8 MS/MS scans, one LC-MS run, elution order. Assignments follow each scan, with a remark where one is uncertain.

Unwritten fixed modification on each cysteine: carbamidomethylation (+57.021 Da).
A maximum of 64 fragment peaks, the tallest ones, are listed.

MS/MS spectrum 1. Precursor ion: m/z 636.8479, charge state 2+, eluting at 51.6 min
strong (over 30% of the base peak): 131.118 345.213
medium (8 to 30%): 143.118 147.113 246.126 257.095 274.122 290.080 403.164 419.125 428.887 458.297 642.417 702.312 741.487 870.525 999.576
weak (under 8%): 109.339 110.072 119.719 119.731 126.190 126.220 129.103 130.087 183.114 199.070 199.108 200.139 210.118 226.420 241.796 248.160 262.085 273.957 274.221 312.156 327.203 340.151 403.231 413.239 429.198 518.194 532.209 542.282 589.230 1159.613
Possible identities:
1) ICEEVAIIPTK, 0.99
Mods: only the fixed ones; Elemental formula: C56H97N13O18S; Theoretical neutral mass: 1271.6795 Da; Bond coverage: 10 of 10; Organism: Drosophila melanogaster; Order not shown by the fragments: none
Identified fragments: y1-18 = 129.103, y1-17 = 130.087, y1 = 147.113, internal PT = 199.108, a2 = 246.126, y2 = 248.160, internal CE-28 = 262.085, b2 = 274.122, internal CE = 290.080, y3-18 = 327.203, y3 = 345.213, b3 = 403.164, internal EVAI = 413.239, internal CEE = 419.125, internal EEVA = 429.198, y4 = 458.297, internal CEEV = 518.194, b4 = 532.209, y6 = 642.417, b6 = 702.312, y7 = 741.487, y8 = 870.525, y9 = 999.576, y10 = 1159.613

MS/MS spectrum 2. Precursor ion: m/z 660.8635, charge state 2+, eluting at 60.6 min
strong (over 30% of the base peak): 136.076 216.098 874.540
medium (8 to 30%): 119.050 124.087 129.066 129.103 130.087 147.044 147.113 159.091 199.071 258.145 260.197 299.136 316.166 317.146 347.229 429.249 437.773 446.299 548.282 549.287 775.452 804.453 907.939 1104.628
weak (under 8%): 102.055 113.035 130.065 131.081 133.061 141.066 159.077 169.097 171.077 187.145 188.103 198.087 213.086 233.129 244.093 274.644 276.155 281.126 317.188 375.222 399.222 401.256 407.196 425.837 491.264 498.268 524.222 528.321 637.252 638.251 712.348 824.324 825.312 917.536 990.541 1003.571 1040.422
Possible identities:
1) TNTEPAFLVSLK picked at isotope +1, 0.99
Mods: none; Elemental formula: C60H98N14O19; Theoretical neutral mass: 1318.7133 Da; Bond coverage: 7 of 11; Organism: Drosophila melanogaster; Order not shown by the fragments: T1-N2, P5-L8
Identified fragments: Imm-E = 102.055, y1-18 = 129.103, y1-17 = 130.087, y1 = 147.113, a2 = 188.103, b2-18 = 198.087, b2-17 = 199.071, b2 = 216.098, y2 = 260.197, b3-18 = 299.136, internal PAF = 316.166, b3 = 317.146, y3 = 347.229, internal PAFL = 429.249, y8^2+ = 437.773, y4 = 446.299, internal PAFLV = 528.321, y8 = 874.540, y10 = 1104.628

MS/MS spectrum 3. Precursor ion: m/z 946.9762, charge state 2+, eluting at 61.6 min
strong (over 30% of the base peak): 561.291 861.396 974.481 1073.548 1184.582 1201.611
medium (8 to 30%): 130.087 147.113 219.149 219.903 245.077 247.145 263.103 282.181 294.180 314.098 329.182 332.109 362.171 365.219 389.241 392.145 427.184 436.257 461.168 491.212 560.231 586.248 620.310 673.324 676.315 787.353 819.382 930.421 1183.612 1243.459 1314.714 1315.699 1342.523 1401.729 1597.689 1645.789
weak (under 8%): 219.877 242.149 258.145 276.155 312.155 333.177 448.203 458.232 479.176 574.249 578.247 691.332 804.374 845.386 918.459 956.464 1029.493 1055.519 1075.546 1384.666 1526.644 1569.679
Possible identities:
1) VFDESIQVLGQDGDLEK picked at isotope +1, 0.90
Mods: none; Elemental formula: C82H130N20O31; Theoretical neutral mass: 1890.9211 Da; Bond coverage: 14 of 16; Organism: Drosophila melanogaster; Order not shown by the fragments: V1-F2, G13-D14
Identified fragments: y1-17 = 130.087, y1 = 147.113, a2 = 219.149, internal IQ = 242.149, internal DE = 245.077, b2 = 247.145, y2-18 = 258.145, internal FD = 263.103, y2 = 276.155, internal DES-18 = 314.098, internal SIQ = 329.182, internal DES = 332.109, b3 = 362.171, y3 = 389.241, internal FDE = 392.145, internal FDES = 479.176, b4 = 491.212, b5-18 = 560.231, y5 = 561.291, b5 = 578.247, b6-18 = 673.324, y6 = 676.315, b6 = 691.332, y7-17 = 787.353, y7 = 804.374, b7 = 819.382, y8 = 861.396, b8 = 918.459, y9-18 = 956.464, y9 = 974.481, y10 = 1073.548, y11-17 = 1184.582, y11 = 1201.611, y13 = 1401.729, y15 = 1645.789

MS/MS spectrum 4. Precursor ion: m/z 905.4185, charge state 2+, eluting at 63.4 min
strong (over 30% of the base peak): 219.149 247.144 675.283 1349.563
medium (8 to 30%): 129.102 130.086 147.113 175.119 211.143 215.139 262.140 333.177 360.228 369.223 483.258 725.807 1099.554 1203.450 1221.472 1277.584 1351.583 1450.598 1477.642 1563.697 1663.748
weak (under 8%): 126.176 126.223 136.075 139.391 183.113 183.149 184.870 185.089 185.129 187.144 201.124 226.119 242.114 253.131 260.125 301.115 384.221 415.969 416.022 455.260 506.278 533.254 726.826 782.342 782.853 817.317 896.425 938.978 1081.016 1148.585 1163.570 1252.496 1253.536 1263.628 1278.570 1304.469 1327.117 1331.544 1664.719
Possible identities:
1) FVLTPGTFYNDAEADK, carrying a sodium ion in place of a proton (+21.982 Da) at an undetermined site, 0.90
Organism: Drosophila melanogaster
Identified fragments: y1-18 = 129.102, y1-17 = 130.086, Imm-Y = 136.075, y1 = 147.113, internal LT-28 = 187.144, internal LT = 215.139, a2 = 219.149, b2 = 247.144, y2 = 262.140, y3 = 333.177, b3 = 360.228, y5 = 533.254, y12^2+ = 675.283, y13^2+ = 725.807, y14^2+ = 782.342, parent-18^2+ = 896.425, y11 = 1252.496, b11 = 1277.584, y12-18 = 1331.544, y12 = 1349.563, y13 = 1450.598, b13 = 1477.642, y14 = 1563.697, b15 = 1663.748

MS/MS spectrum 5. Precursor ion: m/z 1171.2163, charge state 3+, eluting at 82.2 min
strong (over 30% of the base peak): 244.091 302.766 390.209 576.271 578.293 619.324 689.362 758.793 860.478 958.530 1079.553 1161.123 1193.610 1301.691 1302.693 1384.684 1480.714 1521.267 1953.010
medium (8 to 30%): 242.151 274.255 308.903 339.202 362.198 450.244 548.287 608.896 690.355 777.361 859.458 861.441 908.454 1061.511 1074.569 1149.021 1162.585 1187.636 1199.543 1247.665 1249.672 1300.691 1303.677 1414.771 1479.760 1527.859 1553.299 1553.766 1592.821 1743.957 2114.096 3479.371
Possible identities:
1) GDAYPSEIGASVHMVM(ox)QELGQTNPYSLAWQSK picked at isotope +1, 0.40
2) GDAYPSEIGASVHM(ox)VMQELGQTNPYSLAWQSK picked at isotope +1, 0.40
3) GDAYPSEIGASVHM(ox)VMQELGQ(deam)TNPYSLAWQSK, 0.05
Organism: Drosophila melanogaster
Identified fragments, assuming the first: b3 = 244.091, y3 = 362.198, y4 = 548.287, y5 = 619.324, y15^2+ = 861.441, y9 = 1079.553, y10 = 1193.610, y13 = 1479.760, y14 = 1592.821

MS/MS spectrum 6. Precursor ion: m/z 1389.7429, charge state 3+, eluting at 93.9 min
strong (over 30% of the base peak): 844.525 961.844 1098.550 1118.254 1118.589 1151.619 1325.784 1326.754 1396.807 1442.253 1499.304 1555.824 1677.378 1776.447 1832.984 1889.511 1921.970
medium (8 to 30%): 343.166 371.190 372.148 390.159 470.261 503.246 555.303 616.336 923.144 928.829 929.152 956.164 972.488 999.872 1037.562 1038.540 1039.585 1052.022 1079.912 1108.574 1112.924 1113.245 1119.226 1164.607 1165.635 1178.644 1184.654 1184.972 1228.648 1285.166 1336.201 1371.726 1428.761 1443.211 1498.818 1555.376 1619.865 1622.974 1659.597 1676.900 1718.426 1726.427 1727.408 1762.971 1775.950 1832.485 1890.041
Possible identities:
1) DARPLGYPLDRPIHNEQELLQLTN(deam)VLLQDVVIIQEN, 0.30
2) DARPLGYPLDRPIHNEQELLQLTNVLLQ(deam)DVVIIQEN, 0.25
3) DARPLGYPLDRPIHN(deam)EQELLQLTNVLLQDVVIIQEN, 0.10
4) DARPLGYPLDRPIHNEQ(deam)ELLQLTNVLLQDVVIIQEN, 0.05
Identified fragments, assuming the first: b3 = 343.166, internal QEL = 371.190, y3-18 = 372.148, y3 = 390.159, internal LLQD = 470.261, y4 = 503.246, y5 = 616.336, b10 = 1098.550, b20^2+ = 1164.607, b21^2+ = 1228.648, b22^2+ = 1285.166, b26^2+ = 1499.304, b27^2+ = 1555.824, b28^2+ = 1619.865, b29^2+ = 1677.378, b30-17^2+ = 1718.426, b31^2+ = 1776.447, b32^2+ = 1832.984, b33^2+ = 1889.511

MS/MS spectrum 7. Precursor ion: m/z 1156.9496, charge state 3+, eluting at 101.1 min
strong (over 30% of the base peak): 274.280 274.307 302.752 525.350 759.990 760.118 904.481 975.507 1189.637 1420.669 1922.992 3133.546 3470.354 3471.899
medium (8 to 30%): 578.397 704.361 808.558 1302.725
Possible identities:
1) IQEAQLSNPELPLGSAEQFLLTLASISELEAR picked at isotope +1, 0.55
Identified fragments: y6 = 704.361, y8 = 904.481, y9 = 975.507, y11 = 1189.637, y12 = 1302.725

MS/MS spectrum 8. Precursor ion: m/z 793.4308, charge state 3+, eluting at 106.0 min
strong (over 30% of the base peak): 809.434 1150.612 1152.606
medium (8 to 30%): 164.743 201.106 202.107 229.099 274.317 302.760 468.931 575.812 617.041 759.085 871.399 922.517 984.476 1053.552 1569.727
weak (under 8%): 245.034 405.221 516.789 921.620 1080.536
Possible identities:
1) TPLNEAM(ox)NLLLPMIYQLMVR picked at isotope +2, 0.85
Mods: oxidation on M7; Elemental formula: C106H178N26O29S3; Theoretical neutral mass: 2375.2415 Da; Bond coverage: 5 of 19; Organism: Drosophila melanogaster; Order not shown by the fragments: T1-L11, Y15-L17, M18-R20
Identified fragments: internal PM-28 = 201.106, internal PM = 229.099, y3 = 405.221, y9^2+ = 575.812, y6 = 809.434, y7 = 922.517, y8 = 1053.552, y9 = 1150.612

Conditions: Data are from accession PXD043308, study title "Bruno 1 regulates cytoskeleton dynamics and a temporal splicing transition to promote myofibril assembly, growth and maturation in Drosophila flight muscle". Origin (species): Drosophila melanogaster. Sample conditions: material: flight muscle. Cleavage enzyme: trypsin. The instrument was Q Exactive HF, and the fragmentation method was HCD.